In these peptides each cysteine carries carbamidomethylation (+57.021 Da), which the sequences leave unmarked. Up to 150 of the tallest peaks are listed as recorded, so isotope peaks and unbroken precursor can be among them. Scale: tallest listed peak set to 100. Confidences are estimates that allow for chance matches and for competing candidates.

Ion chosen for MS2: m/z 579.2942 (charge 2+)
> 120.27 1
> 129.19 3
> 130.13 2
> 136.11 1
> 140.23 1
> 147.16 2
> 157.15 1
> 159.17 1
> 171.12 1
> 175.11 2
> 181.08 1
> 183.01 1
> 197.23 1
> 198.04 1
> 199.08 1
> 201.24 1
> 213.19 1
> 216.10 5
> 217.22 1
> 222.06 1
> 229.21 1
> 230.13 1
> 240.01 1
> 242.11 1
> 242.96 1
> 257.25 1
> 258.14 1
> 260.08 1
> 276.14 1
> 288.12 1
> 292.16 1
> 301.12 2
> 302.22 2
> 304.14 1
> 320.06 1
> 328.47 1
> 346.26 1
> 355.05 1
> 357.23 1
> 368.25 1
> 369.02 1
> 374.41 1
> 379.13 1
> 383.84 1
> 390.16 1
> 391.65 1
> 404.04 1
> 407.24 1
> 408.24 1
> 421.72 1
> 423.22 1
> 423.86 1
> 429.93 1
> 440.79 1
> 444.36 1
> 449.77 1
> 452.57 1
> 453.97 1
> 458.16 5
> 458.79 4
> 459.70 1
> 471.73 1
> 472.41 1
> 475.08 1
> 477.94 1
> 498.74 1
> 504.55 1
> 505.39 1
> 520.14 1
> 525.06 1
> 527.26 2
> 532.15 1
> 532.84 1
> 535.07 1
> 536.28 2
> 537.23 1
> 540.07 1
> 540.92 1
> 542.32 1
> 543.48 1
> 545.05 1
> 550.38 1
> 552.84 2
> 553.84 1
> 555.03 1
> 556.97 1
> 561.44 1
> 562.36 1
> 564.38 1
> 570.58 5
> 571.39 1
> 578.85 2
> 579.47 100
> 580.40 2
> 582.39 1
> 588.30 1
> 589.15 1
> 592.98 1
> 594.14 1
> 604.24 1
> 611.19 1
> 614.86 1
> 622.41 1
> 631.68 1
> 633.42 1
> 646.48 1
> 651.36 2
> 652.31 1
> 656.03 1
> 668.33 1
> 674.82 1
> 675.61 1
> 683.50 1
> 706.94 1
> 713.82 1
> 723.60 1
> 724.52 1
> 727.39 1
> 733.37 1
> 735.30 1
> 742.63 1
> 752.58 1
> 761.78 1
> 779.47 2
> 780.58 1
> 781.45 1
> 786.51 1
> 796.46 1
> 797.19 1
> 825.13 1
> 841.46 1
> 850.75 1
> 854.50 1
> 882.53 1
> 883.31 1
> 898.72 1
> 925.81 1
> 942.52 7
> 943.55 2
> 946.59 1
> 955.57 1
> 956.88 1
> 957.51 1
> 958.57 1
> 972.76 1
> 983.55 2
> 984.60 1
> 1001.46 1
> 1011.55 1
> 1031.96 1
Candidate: SQYKDIFEK
Confidence: confident
Chemical formula: C53H80N12O17; Mass error: -2.2 ppm; Bonds covered: 7 of 8; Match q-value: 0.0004
Matched peaks: 147.16 -> y1, 276.14 -> y2, 423.22 -> y3, 536.28 -> y4, 651.36 -> y5, 779.47 -> y6, 942.52 -> y7, 471.73 -> y7^2, 216.10 -> b2, 379.13 -> b3, 622.41 -> b5, 735.30 -> b6, 882.53 -> b7, 1011.55 -> b8, 129.19 -> y1-H2O, 258.14 -> y2-H2O, 198.04 -> b2-H2O, 199.08 -> b2-NH3, 983.55 -> a8, 570.58 -> precursor-H2O^2, 136.11 -> Imm-Y, 537.23 -> y4+i, 652.31 -> y5+i, 780.58 -> y6+i, 943.55 -> y7+i

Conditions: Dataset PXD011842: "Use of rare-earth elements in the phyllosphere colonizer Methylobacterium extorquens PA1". The sample derives from Methylorubrum extorquens PA1. Experimental condition: strain: PA1; material: bacterial cells; setting: in planta (Arabidopsis thaliana phyllosphere). Proteins were cut into peptides with trypsin. Which instrument and fragmentation? Orbitrap Fusion and HCD. Fragment masses are of low resolution, good to about 0.5 m/z.